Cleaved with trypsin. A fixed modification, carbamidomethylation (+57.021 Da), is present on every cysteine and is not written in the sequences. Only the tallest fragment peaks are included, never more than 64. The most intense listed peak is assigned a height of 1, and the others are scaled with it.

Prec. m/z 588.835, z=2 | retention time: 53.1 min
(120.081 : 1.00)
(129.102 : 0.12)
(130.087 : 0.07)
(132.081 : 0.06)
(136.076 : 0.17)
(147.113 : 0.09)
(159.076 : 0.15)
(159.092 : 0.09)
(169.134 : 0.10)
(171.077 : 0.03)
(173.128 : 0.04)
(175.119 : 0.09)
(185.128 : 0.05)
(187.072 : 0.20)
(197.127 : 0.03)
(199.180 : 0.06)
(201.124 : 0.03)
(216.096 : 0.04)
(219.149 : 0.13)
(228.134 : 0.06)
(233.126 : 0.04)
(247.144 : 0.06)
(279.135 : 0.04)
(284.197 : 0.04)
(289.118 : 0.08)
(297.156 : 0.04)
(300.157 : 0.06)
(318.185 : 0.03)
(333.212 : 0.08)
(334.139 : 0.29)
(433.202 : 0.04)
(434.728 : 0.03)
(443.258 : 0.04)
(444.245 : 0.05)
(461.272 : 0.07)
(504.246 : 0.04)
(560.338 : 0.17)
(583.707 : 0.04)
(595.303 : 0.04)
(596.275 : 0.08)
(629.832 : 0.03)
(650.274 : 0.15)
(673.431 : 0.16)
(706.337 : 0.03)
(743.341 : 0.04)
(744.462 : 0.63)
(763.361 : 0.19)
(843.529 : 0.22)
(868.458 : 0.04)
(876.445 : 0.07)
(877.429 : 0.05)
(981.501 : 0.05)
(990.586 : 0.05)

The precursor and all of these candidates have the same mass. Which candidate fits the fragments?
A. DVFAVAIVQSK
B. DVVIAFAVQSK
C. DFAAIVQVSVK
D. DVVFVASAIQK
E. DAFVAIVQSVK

Best fit: E
A count of matched b and y ions gives 4 for A, 2 for B, 5 for C, 1 for D and 12 for E.

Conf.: 99%
Assignments: 147.113 (y1+); 333.212 (y3+); 461.272 (y4+); 560.338 (y5+); 673.431 (y6+); 744.462 (y7+); 843.529 (y8+); 990.586 (y9+); 187.072 (b2+); 334.139 (b3+); 433.202 (b4+); 504.246 (b5+); 129.102 (y1-H2O+); 130.087 (y1-NH3+); 443.258 (y4-H2O+); 444.245 (y4-NH3+); 159.076 (a2+); 185.128 (AI internal); 216.096 (QS internal); 219.149 (FV-CO internal); 228.134 (VQ internal); 247.144 (FV internal); 284.197 (VAI internal); 120.081 (immonium F)